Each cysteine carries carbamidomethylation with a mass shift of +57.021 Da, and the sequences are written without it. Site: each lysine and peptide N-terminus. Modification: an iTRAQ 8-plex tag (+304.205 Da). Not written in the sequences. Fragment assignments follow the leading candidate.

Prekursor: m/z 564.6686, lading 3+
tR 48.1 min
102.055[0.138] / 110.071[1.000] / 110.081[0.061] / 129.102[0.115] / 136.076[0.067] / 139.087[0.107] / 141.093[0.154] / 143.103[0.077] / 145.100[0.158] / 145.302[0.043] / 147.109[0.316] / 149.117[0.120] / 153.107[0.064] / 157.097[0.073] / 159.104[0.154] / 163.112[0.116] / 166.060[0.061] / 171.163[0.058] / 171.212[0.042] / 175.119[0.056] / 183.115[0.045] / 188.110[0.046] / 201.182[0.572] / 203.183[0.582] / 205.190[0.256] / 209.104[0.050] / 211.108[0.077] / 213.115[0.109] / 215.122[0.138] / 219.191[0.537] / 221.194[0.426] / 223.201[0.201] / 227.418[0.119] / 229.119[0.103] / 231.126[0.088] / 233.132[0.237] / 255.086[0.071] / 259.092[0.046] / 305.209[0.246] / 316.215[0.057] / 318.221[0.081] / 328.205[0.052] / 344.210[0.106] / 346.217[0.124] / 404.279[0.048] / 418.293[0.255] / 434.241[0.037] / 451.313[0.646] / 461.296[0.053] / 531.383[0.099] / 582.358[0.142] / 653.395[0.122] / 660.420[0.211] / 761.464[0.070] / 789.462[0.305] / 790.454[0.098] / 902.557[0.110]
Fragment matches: y1 451.313 | y2 582.358 | y3 653.395 | y4 790.454 | b1 418.293 | b2 531.383 | b3 660.420 | b4 789.462 | b5 902.557 | E immonium 102.055 | H immonium 110.071
Likeliest peptide: LLEEIHAMK (99%)
PTMs: only the fixed ones
Chemical formula: C62[13C]14H130N18[15N]2O20S
Calculated monoisotopic mass: 1690.9901 Da
Precursor error: -3.6 ppm
Share of listed intensity explained: 33%
Bonds covered: 8 of 8
Precursor neutral mass: 1690.984 Da
Order not shown by the fragments: none

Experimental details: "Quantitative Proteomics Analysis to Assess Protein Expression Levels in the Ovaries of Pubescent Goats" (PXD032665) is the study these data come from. Taxon: Capra hircus. Sample conditions: strain: Anhui white goat; material: ovary; itraq mix: prepubertal and pubertal ovaries. The proteins had been digested by trypsin. Spectra were acquired on Q Exactive HF.